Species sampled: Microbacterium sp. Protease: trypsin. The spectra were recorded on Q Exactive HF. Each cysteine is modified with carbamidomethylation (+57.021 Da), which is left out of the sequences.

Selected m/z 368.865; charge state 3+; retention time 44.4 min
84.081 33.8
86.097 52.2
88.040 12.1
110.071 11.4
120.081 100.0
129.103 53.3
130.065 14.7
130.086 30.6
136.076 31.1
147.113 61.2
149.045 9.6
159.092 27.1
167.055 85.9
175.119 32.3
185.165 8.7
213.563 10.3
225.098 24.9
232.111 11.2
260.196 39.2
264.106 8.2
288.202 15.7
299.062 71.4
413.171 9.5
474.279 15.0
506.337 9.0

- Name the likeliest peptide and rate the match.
  SSHTWFVLK, confident

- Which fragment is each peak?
  F immonium 120.081 | y1 147.113 | y1-H2O 129.103 | L/I immonium 86.097 | y2 260.196 | K-NH3 immonium 84.081 | y1-NH3 130.086 | W immonium 159.092 | int SH 225.098 | H immonium 110.071 | b4 413.171 | y4 506.337

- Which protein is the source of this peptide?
  Sulfurtransferase (NS220_17160, A0A147ESU7, Microbacterium testaceum), residues 254 to 262 (shared; other genes: 3).

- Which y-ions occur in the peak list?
  y1, y2 and y4.